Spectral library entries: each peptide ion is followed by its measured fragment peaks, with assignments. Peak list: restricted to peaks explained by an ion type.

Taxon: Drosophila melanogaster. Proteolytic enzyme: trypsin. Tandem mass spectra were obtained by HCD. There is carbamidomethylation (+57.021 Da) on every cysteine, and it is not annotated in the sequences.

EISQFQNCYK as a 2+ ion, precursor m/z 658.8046
101.072=10 <immonium Q>; 102.056=8 <a1>
120.082=17 <immonium F>; 129.103=26 <y1-18>
130.087=5 <y1-17>; 133.043=3 <immonium C(cam)>
136.076=19 <immonium Y>; 147.114=16 <y1>
198.088=8 <SQ-18 internal>; 201.124=4 <IS internal>
215.140=100 <a2>; 216.099=29 <SQ internal>
225.125=12 <b2-18>; 243.135=12 <b2>
275.082=4 <NC internal>; 276.135=7 <QF internal>
310.177=10 <y2>; 311.174=7 <ISQ-18 internal>
312.157=15 <b3-18>; 329.184=5 <ISQ internal>
363.169=3 <SQF internal>; 440.216=5 <b4-18>
470.208=18 <y3>; 567.226=6 <y4-17>
584.253=29 <y4>; 587.282=3 <b5-18>
695.285=15 <y5-17>; 712.310=24 <y5>
842.354=4 <y6-17>; 859.380=66 <y6>
970.411=11 <y7-17>; 987.442=5 <y7>
1057.445=9 <y8-17>; 1074.471=45 <y8>
Est. probability: 99%

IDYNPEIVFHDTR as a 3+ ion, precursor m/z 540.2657
102.056=18 <immonium E>; 110.072=28 <immonium H>
120.081=58 <immonium F>; 136.076=100 <immonium Y>
175.120=33 <y1>; 201.124=39 <a2>
229.119=29 <b2>; 276.168=87 <y2>
340.188=22 <PEI internal>; 528.254=20 <y4>
557.289=22 <y9^2+>; 675.324=45 <y5>
774.393=43 <y6>; 887.476=34 <y7>
1016.517=12 <y8>; 1113.573=43 <y9>
Est. probability: 90%

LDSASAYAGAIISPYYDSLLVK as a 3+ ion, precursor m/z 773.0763
129.103=17 <y1-18>; 130.087=12 <y1-17>
136.076=32 <immonium Y>; 147.113=16 <y1>
201.124=29 <a2>; 229.119=25 <b2>
242.151=13 <GAI internal>; 298.141=11 <b3-18>
410.241=12 <y7-18^2+>; 539.216=29 <PYYD internal>
549.299=30 <y9^2+>; 559.384=20 <y5>
674.408=23 <y6>; 739.332=11 <PYYDSL internal>
836.383=20 <b9>; 837.476=41 <y7>
889.409=27 <b10-18>; 907.419=39 <b10>
1000.539=29 <y8>; 1020.504=19 <b11>
1097.594=100 <y9>; 1184.626=68 <y10>
1297.714=29 <y11>
Est. probability: 99%

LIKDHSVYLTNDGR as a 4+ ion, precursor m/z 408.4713
110.072=12 <immonium H>; 136.076=59 <immonium Y>
158.093=16 <y1-17>; 175.120=20 <y1>
199.181=79 <a2>; 215.115=10 <y2-17>
227.176=24 <b2>; 232.141=100 <y2>
347.169=43 <y3>; 347.698=6 <b6^2+>
397.235=9 <b7^2+>; 444.185=40 <y4-17>
461.212=55 <y4>; 478.765=15 <b8^2+>
545.233=24 <y5-17>; 562.262=11 <y5>
694.392=6 <b6>; 775.449=7 <b7-18>
793.462=18 <b7>; 956.519=9 <b8>
Est. probability: 99%

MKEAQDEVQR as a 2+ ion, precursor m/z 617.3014
104.054=15 <immonium M>; 175.120=24 <y1>
260.144=24 <b2>; 371.175=5 <b3-18>
389.186=18 <b3>; 402.245=9 <y3>
531.291=14 <y4>; 646.317=18 <y5>
774.378=16 <y6>; 845.416=52 <y7>
956.444=13 <y8-18>; 974.458=100 <y8>
Est. probability: 99%

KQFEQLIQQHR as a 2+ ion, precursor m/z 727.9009
101.072=19 <immonium Q>; 110.072=20 <immonium H>
120.081=27 <immonium F>; 175.120=64 <y1>
239.151=27 <b2-18>; 240.135=27 <b2-17>
257.162=13 <b2>; 312.177=12 <y2>
404.232=12 <b3>; 405.178=14 <QFE internal>
440.238=17 <y3>; 568.297=39 <y4>
644.314=11 <b5-17>; 681.383=50 <y5>
719.377=11 <precursor-17^2+>; 774.414=13 <b6>
794.463=35 <y6>; 922.525=36 <y7>
1051.567=40 <y8>; 1198.640=100 <y9>
Est. probability: 99%